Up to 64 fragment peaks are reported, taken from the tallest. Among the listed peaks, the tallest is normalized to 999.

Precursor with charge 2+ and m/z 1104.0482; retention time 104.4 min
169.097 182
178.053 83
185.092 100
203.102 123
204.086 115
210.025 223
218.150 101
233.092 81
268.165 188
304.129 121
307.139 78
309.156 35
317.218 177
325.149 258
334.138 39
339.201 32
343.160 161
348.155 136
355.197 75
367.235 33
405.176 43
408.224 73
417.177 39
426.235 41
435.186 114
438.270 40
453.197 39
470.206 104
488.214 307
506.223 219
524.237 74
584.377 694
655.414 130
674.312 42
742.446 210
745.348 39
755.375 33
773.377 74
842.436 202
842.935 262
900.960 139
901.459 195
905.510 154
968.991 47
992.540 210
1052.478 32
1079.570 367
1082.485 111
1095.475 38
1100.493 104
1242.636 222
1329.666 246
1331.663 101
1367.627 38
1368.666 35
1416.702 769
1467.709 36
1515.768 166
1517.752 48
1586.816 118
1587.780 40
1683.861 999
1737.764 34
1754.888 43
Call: TTYSAPAVSSYSSYSAPAVVAK 0.99
Monoisotopic mass: 2206.0794 Da
Error: +1.1 ppm
Intensity explained: 70%
Bond coverage: 16 of 21
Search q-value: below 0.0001
Species: Drosophila melanogaster
Precursor neutral mass: 2206.082 Da
Peak identities:
169.097 182 internal AP
178.053 83 ?
185.092 100 b2-H2O
203.102 123 b2
204.086 115 ?
210.025 223 ?
218.150 101 y2
233.092 81 ?
268.165 188 internal PAV
304.129 121 ?
307.139 78 ?
309.156 35 ?
317.218 177 y3
325.149 258 ?
334.138 39 ?
339.201 32 internal APAV
343.160 161 ?
348.155 136 b3-H2O
355.197 75 internal PAVS
367.235 33 internal PAVV
405.176 43 ?
408.224 73 ?
417.177 39 ?
426.235 41 ?
435.186 114 b4-H2O
438.270 40 internal PAVVA
453.197 39 b4
470.206 104 ?
488.214 307 ?
506.223 219 b5-H2O
524.237 74 b5
584.377 694 y6
655.414 130 y7
674.312 42 b7-H2O
742.446 210 y8
745.348 39 ?
755.375 33 ?
773.377 74 b8-H2O
842.436 202 y17(2+)
842.935 262 y17(2+) M+1
900.960 139 ?
901.459 195 ?
905.510 154 y9
968.991 47 ?
992.540 210 y10
1052.478 32 ?
1079.570 367 y11
1082.485 111 ?
1095.475 38 ?
1100.493 104 ?
1242.636 222 y12
1329.666 246 y13
1331.663 101 ?
1367.627 38 ?
1368.666 35 ?
1416.702 769 y14
1467.709 36 ?
1515.768 166 y15
1517.752 48 ?
1586.816 118 y16
1587.780 40 ?
1683.861 999 y17
1737.764 34 ?
1754.888 43 y18

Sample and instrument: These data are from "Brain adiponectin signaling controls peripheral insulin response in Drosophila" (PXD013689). The sample was taken from Drosophila melanogaster. Conditions of this sample: material: whole larvae lysate; extract: anti-Myc immunoprecipitation. Cleaved with trypsin. The experiment used Q Exactive as its mass spectrometer.